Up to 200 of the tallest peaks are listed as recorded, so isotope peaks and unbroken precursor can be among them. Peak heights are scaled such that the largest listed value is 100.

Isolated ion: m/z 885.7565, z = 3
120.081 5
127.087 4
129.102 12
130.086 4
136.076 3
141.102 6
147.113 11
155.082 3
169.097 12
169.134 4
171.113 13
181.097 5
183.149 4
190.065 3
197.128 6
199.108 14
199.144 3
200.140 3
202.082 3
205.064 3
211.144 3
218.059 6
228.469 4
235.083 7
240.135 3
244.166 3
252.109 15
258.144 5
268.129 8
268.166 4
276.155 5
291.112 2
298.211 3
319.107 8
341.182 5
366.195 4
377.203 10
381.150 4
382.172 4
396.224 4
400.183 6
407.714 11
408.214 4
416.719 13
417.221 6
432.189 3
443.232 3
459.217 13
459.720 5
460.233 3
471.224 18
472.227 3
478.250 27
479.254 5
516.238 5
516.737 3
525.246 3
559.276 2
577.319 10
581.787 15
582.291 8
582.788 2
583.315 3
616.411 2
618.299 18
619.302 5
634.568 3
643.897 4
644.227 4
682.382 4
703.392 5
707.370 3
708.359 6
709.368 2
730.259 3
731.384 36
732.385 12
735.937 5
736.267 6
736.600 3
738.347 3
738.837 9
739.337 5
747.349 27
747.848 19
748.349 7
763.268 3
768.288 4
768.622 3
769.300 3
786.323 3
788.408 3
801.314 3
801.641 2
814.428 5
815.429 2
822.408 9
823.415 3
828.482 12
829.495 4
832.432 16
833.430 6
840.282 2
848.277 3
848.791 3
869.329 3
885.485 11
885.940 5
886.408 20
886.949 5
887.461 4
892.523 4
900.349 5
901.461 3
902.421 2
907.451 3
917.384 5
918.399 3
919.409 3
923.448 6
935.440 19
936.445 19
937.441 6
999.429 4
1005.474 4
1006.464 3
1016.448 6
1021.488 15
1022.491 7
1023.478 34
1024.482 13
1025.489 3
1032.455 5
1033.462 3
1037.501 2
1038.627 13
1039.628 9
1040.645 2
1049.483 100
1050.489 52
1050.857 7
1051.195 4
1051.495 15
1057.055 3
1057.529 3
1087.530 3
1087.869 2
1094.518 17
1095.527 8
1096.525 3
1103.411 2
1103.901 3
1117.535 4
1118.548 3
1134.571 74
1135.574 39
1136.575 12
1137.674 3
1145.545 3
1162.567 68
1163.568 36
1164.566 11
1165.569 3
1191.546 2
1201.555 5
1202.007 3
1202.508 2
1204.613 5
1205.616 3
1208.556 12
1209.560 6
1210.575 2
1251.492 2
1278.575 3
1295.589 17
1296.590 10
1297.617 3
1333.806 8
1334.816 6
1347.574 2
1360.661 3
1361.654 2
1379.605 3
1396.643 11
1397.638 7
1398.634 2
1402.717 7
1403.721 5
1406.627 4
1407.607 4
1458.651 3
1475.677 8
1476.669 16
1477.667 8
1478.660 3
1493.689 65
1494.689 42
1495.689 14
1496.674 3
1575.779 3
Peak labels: 147.113 is y1 +K, 276.155 is y2 +E, 377.203 is y3 +T, 478.250 is y4 +T, 577.319 is y5 +V, 708.359 is y6 +M, 822.408 is y7 +N, 936.445 is y8 +N, 1023.478 is y9 +S, 1094.518 is y10 +A, 1208.556 is y11 +N, 1295.589 is y12 +S, 1396.643 is y13 +T, 1493.689 is y14 +P, 747.349 is y14 2+, 618.299 is b5, 731.384 is b6 +L, 366.195 is b6 2+, 832.432 is b7 +T, 416.719 is b7 2+, 935.440 is b8 +C, 1049.483 is b9 +N, 525.246 is b9 2+, 1162.567 is b10 +I, 581.787 is b10 2+, 1360.661 is b12 +PT, 129.102 is y1-H2O, 130.086 is y1-NH3, 258.144 is y2-H2O, 1005.474 is y9-H2O, 1379.605 is y13-NH3, 1475.677 is y14-H2O, 1476.669 is y14-NH3, 738.347 is y14-H2O 2+, 738.837 is y14-NH3 2+, 814.428 is b7-H2O, 407.714 is b7-H2O 2+, 459.217 is b8-H2O 2+, 1032.455 is b9-NH3, 516.238 is b9-H2O 2+, 1145.545 is b10-NH3, 703.392 is a6, 907.451 is a8, 1021.488 is a9, 1134.571 is a10, 171.113 is int. PT-CO, 181.097 is int. PT-H2O, 183.149 is int. IP-CO, 190.065 is int. CN-CO, 199.108 is int. PT, 202.082 is int. SN, 205.064 is int. TC, 211.144 is int. IP, 218.059 is int. CN, 319.107 is int. TCN, 400.183 is int. PTSN, 432.189 is int. LTCN, 120.081 is F immonium, 408.214 is b7-H2O 2+ isotope, 417.221 is b7 2+ isotope, 459.720 is b8-H2O 2+ isotope, 479.254 is y4 isotope, 516.737 is b9-H2O 2+ isotope, 582.291 is b10 2+ isotope, 582.788 is b10 2+ 2nd isotope, 619.302 is b5 isotope, 709.368 is y6 isotope, 732.385 is b6 isotope, 739.337 is y14-NH3 2+ isotope, 747.848 is y14 2+ isotope, 748.349 is y14 2+ 2nd isotope, 815.429 is b7-H2O isotope, 823.415 is y7 isotope, 833.430 is b7 isotope, 937.441 is y8 isotope, 1022.491 is a9 isotope, 1024.482 is y9 isotope, 1025.489 is y9 2nd isotope, 1033.462 is b9-NH3 isotope, 1050.489 is b9 isotope, 1051.495 is b9 2nd isotope, 1095.527 is y10 isotope, 1096.525 is y10 2nd isotope, 1135.574 is a10 isotope, 1136.575 is a10 2nd isotope, 1163.568 is b10 isotope, 1164.566 is b10 2nd isotope, 1165.569 is b10 3rd isotope, 1209.560 is y11 isotope, 1296.590 is y12 isotope, 1361.654 is b12 isotope, 1397.638 is y13 isotope, 1398.634 is y13 2nd isotope, 1477.667 is y14-NH3 isotope, 1478.660 is y14-NH3 2nd isotope, 1494.689 is y14 isotope, 1495.689 is y14 2nd isotope
Likeliest peptide: RNAEFLTCNIPTSNASNNMVTTEK
Reliability: 99%
Mods: none | Source protein: Double-stranded RNA-specific adenosine deaminase (ADAR, P55265) | Residues: 385-408 | Species: Homo sapiens | Observed mass: 2654.248 Da

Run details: The sample under study is from Homo sapiens. Sample details: strain: HEK-293T; material: nuclear extract; extract: mNeonGreen-Trap immunoprecipitation. Cleavage enzyme: trypsin. MS instrument: Orbitrap Exploris 480 | fragmentation: HCD.